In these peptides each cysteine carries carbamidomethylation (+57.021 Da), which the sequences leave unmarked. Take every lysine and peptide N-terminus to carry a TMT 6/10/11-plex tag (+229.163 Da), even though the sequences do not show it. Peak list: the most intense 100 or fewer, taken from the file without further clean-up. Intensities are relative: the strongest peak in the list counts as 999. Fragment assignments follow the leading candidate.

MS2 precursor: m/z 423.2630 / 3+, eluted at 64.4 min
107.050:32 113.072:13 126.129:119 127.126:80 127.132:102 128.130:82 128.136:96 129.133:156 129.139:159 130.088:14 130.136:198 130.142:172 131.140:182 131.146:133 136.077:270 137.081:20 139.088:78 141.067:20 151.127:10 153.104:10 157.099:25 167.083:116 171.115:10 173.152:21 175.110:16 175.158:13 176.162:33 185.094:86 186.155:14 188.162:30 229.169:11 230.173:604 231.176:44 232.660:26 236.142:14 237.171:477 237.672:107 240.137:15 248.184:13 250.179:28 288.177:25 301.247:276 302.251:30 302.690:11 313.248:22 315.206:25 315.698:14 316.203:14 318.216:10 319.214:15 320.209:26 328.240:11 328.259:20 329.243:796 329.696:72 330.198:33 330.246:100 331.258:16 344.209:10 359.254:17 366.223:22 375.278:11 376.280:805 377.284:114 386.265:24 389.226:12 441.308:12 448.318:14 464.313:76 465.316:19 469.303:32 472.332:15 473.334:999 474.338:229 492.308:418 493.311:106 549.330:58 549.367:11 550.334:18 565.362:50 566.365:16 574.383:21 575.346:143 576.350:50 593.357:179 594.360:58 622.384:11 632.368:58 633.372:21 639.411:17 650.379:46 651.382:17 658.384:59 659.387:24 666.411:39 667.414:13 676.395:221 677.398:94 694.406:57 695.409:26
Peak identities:
* 376.280 = y1
* 473.334 = y2
* 237.171 = y2++
* 574.383 = y3
* 329.243 = b1
* 492.308 = b2
* 593.357 = b3
* 694.406 = b4
* 359.254 = y1-NH3
* 575.346 = b3-H2O
* 676.395 = b4-H2O
* 301.247 = a1
* 464.313 = a2
* 565.362 = a3
* 666.411 = a4
* 136.077 = Imm-Y
* 230.173 = cleaved tag
* 126.129 = reporter
* 127.126 = reporter
* 127.132 = reporter
* 128.130 = reporter
* 128.136 = reporter
* 129.133 = reporter
* 129.139 = reporter
* 130.136 = reporter
* 130.142 = reporter
* 131.140 = reporter
* 131.146 = reporter
* 137.081 = Imm-Y M+1
* 231.176 = cleaved tag M+1
* 237.672 = y2++ M+1
* 302.251 = a1 M+1
* 330.246 = b1 M+1
* 377.284 = y1 M+1
* 465.316 = a2 M+1
* 474.338 = y2 M+1
* 493.311 = b2 M+1
* 566.365 = a3 M+1
* 576.350 = b3-H2O M+1
* 594.360 = b3 M+1
* 667.414 = a4 M+1
* 677.398 = b4-H2O M+1
* 695.409 = b4 M+1
Rank 1: VYTTTPK (0.99)
Modifications: only the fixed ones | Elemental formula: C53[13C]8H100N10[15N]2O16 | Calculated mass: 1266.7589 Da | Precursor mass error: +6.5 ppm | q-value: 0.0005 | Residues whose order the peaks leave open: none

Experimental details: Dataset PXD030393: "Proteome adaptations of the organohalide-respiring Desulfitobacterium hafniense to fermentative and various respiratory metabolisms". Species of origin: Desulfitobacterium hafniense DCB-2. Conditions of this sample: strain: DCB-2; material: cells; extract: OFF-Gel peptide fraction; fraction: 12. Proteins were cut into peptides with trypsin. The spectra come from Orbitrap Fusion Lumos, and fragmentation was by HCD.